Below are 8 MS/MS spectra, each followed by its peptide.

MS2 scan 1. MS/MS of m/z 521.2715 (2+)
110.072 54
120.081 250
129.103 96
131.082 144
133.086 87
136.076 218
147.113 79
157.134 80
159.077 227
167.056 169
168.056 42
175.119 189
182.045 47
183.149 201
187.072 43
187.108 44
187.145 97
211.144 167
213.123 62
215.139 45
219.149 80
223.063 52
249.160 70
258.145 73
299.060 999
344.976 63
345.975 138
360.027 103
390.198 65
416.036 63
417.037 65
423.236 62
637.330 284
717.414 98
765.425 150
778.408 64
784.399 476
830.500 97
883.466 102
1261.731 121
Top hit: SAVFDVTFR
Posterior probability: 99%
Error: -0.6 ppm; Explained intensity: 32%; Bonds covered: 5 of 8
Identified fragments: {"y(1)": 175.119, "y(3)": 423.236, "y(5)": 637.330, "y(6)": 784.399, "y(7)": 883.466, "b(2)": 159.077, "b(3)": 258.145, "a(2)": 131.082, "Imm-F": 120.081}

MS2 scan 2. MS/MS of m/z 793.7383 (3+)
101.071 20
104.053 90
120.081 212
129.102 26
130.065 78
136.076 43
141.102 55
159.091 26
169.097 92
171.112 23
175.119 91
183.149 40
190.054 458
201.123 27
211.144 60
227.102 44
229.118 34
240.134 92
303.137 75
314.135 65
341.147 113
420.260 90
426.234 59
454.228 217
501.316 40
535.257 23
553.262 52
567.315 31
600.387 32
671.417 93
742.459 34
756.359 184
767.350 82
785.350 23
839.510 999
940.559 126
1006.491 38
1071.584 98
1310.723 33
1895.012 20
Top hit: [Acetyl]-M[Oxidation]LPENLPTDPAAMTPAAVAAALR
Posterior probability: 99%
Error: -1.8 ppm; Explained intensity: 81%; Bonds covered: 11 of 22
Identified fragments: {"y(1)": 175.119, "y(5)": 501.316, "y(6)": 600.387, "y(7)": 671.417, "y(8)": 742.459, "y(9)": 839.510, "y(9)²⁺": 420.260, "y(10)": 940.559, "y(14)": 1310.723, "b(1)": 190.054, "b(2)": 303.137, "b(6)": 756.359, "int. PA-CO": 141.102, "int. PA": 169.097, "int. AV": 171.112, "int. LP-CO": 183.149, "int. LP": 211.144, "int. PE": 227.102, "int. PAA": 240.134, "int. PTD": 314.135, "int. PEN": 341.147, "int. NLPT": 426.234, "int. LPEN": 454.228, "int. PTDPAA": 553.262, "Imm-M": 104.053}

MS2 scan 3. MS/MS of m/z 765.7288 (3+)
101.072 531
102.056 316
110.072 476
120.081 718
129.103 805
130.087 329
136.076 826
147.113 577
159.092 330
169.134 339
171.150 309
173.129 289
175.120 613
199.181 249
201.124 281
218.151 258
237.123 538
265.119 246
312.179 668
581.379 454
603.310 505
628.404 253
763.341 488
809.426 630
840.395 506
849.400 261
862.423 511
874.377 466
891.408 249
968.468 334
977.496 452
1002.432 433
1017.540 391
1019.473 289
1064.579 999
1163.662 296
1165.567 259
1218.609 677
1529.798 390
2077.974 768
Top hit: VTQIAAHTLEVLQQC[Carbamidomethyl]GNDVAK
Posterior probability: 90%
Error: -1.9 ppm; Explained intensity: 41%; Bonds covered: 9 of 20
Identified fragments: {"y(1)": 147.113, "y(2)": 218.151, "y(6)": 603.310, "y(7)": 763.341, "y(8)": 891.408, "y(9)": 1019.473, "b(2)": 201.124, "b(10)": 1064.579, "b(11)": 1163.662, "y(1)-H2O": 129.103, "y(1)-NH3": 130.087, "y(8)-NH3": 874.377, "y(9)-NH3": 1002.432, "a(2)": 173.129, "Imm-Q": 101.072, "Imm-E": 102.056, "Imm-H": 110.072}

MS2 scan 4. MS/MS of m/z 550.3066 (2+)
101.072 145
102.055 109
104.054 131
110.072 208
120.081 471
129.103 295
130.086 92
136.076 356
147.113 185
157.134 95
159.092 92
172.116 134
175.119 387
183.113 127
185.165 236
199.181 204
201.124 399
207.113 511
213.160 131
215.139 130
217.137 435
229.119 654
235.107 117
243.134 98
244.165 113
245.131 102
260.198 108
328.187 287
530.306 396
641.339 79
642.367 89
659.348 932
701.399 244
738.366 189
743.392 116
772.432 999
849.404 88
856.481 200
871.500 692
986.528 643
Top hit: IDVLENQLR
Posterior probability: 99%
Error: -4.2 ppm; Explained intensity: 57%; Bonds covered: 6 of 8
Identified fragments: {"y(1)": 175.119, "y(4)": 530.306, "y(5)": 659.348, "y(6)": 772.432, "y(7)": 871.500, "y(8)": 986.528, "b(2)": 229.119, "b(3)": 328.187, "y(5)-H2O": 641.339, "a(2)": 201.124, "int. VL-CO": 185.165, "int. VL": 213.160, "int. LE-CO": 215.139, "int. LE": 243.134, "Imm-Q": 101.072, "Imm-E": 102.055}

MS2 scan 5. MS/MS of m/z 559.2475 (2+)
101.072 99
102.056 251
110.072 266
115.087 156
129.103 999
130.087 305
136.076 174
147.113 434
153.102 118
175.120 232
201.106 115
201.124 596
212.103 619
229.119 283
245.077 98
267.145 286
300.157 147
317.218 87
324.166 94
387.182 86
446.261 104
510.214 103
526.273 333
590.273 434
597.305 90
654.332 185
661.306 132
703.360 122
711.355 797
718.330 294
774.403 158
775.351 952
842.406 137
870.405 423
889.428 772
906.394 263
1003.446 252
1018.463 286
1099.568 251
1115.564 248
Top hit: GGPMGGAPM[Oxidation]GGGR
Posterior probability: 99%
Error: -0.0 ppm; Explained intensity: 39%; Bonds covered: 7 of 12
Identified fragments: {"y(1)": 175.120, "y(6)": 590.273, "y(7)": 661.306, "y(8)": 718.330, "y(9)": 775.351, "y(10)": 906.394, "y(11)": 1003.446, "b(3)": 212.103, "y(6)-CH4SO": 526.273, "y(8)-CH4SO": 654.332, "y(9)-CH4SO": 711.355, "b(7)-H2O": 510.214}

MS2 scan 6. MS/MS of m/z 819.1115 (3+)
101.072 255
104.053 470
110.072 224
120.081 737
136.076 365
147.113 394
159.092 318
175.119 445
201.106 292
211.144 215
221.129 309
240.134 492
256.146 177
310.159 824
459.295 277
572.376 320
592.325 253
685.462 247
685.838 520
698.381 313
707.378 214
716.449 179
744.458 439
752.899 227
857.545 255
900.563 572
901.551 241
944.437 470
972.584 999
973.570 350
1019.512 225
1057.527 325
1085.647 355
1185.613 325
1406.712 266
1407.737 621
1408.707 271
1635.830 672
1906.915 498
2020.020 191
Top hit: GTVSDERAQLQNAIDTALIQAIK
Posterior probability: 90%
Error: +2.0 ppm; Explained intensity: 32%; Bonds covered: 9 of 22
Identified fragments: {"y(1)": 147.113, "y(4)": 459.295, "y(5)": 572.376, "y(6)": 685.462, "y(8)": 857.545, "y(9)": 972.584, "y(10)": 1085.647, "b(9)": 944.437, "b(10)": 1057.527, "b(13)²⁺": 685.838, "b(3)-H2O": 240.134, "Imm-Q": 101.072}

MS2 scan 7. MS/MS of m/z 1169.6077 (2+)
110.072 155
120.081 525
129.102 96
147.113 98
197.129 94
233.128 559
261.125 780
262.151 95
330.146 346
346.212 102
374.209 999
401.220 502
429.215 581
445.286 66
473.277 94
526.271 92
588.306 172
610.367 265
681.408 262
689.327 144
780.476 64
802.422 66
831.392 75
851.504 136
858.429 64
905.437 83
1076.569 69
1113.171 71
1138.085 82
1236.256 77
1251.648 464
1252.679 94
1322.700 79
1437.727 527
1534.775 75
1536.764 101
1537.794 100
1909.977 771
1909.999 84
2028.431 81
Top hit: [Gln->pyro-Glu]-QAFVPYLVDAGDEVAVAHNVIK
Posterior probability: 99%
Error: +0.1 ppm; Explained intensity: 78%; Bonds covered: 13 of 21
Identified fragments: {"y(1)": 147.113, "y(5)": 610.367, "y(6)": 681.408, "y(7)": 780.476, "y(8)": 851.504, "y(12)": 1251.648, "y(13)": 1322.700, "y(14)": 1437.727, "y(18)": 1909.999, "b(3)": 330.146, "b(4)": 429.215, "b(5)": 526.271, "b(6)": 689.327, "b(7)": 802.422, "y(1)-H2O": 129.102, "a(4)": 401.220, "int. VP": 197.129, "int. PY-CO": 233.128, "int. PY": 261.125, "int. PYL": 374.209, "int. VPYL": 473.277, "int. PYLVD": 588.306, "Imm-H": 110.072, "Imm-F": 120.081}

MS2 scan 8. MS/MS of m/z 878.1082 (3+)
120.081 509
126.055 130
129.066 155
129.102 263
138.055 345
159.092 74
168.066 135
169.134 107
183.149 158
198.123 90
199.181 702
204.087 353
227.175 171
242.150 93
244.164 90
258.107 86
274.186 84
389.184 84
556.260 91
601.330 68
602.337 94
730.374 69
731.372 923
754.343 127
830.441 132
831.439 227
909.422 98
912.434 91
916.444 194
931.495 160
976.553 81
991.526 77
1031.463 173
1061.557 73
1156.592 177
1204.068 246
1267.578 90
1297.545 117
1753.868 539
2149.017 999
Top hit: LIGAEPVETEVVQHVDADEPTEVR
Posterior probability: 90%
Error: -0.0 ppm; Explained intensity: 34%; Bonds covered: 9 of 23
Identified fragments: {"y(2)": 274.186, "y(5)": 601.330, "y(6)": 730.374, "y(8)": 916.444, "y(9)": 1031.463, "y(11)": 1267.578, "y(16)²⁺": 912.434, "y(19)": 2149.017, "b(2)": 227.175, "a(2)": 199.181, "int. IGA": 242.150, "int. GAE": 258.107, "int. PVETE": 556.260}

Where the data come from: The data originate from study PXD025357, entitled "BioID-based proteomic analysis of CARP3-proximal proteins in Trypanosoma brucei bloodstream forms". The sample comes from Trypanosoma brucei. enzyme=trypsin. The peptides were measured on Q Exactive. Fragments with a clear isotope pattern were recalculated as singly charged ions.